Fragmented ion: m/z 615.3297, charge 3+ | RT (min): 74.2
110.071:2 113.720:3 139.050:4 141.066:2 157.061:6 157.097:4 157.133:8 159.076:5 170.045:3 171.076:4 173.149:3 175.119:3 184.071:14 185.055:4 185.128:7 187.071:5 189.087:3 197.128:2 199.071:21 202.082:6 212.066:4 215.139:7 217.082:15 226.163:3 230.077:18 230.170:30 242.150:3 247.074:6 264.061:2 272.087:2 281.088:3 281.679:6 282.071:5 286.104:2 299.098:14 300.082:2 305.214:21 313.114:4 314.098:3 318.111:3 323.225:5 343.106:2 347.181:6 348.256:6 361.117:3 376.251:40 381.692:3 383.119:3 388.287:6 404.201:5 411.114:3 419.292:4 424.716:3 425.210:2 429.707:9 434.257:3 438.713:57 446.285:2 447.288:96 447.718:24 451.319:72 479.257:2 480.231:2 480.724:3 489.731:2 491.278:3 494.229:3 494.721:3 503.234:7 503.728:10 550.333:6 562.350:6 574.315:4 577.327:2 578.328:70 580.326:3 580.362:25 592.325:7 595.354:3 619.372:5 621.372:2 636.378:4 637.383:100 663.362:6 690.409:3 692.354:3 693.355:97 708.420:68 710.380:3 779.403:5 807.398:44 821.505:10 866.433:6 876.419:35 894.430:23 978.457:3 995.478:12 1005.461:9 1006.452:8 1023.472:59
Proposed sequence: [TMTpro]-AAMDNSEIAGEK[TMTpro]
Chance of being right: 99%
Calculated monoisotopic mass: 1842.9643 Da
Mass error: +1.6 ppm
Matched intensity: 74%
Backbone bonds with an ion: 11 of 11
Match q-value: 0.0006
From protein: MICOS complex subunit MIC60 (IMMT, Q16891)
Location: 258-269
Organism: Homo sapiens
Stretches of unproven order: none
Identified fragments: y3+ at 637.383 | b4+ at 693.355 | b2+ at 447.288 | y1+ at 451.319 | b3+ at 578.328 | y4+ at 708.420 | b7+ at 1023.472 | b5+ at 807.398 | b1+ at 376.251 | b6-H2O+ at 876.419 | y2+ at 580.362 | b6+ at 894.430 | int. SE-H2O at 199.071 | intact tag at 305.214 | int. DN at 230.077 | int. SE at 217.082 | int. NS-H2O at 184.071 | a7+ at 995.478 | y5+ at 821.505 | b7-H2O+ at 1005.461 | b7-NH3+ at 1006.452 | int. IA-CO at 157.133 | int. IA at 185.128 | int. NS at 202.082 | a3+ at 550.333 | a6+ at 866.433 | y2-H2O+ at 562.350 | y2-H2O++ at 281.679 | a1+ at 348.256 | int. MD at 247.074 | a5+ at 779.403 | int. GE-CO at 159.076 | int. GE at 187.071 | y3-H2O+ at 619.372 | a2+ at 419.292 | int. AMD at 318.111 | y4-H2O+ at 690.409 | int. SE-CO at 189.087 | int. IAG at 242.150 | y1++ at 226.163 | int. MDN at 361.117

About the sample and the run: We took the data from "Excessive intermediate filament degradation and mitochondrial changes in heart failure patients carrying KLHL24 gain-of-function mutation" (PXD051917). Sample from Homo sapiens. The enzyme used for digestion was trypsin. Instrument = Orbitrap Exploris 480; fragmentation = HCD.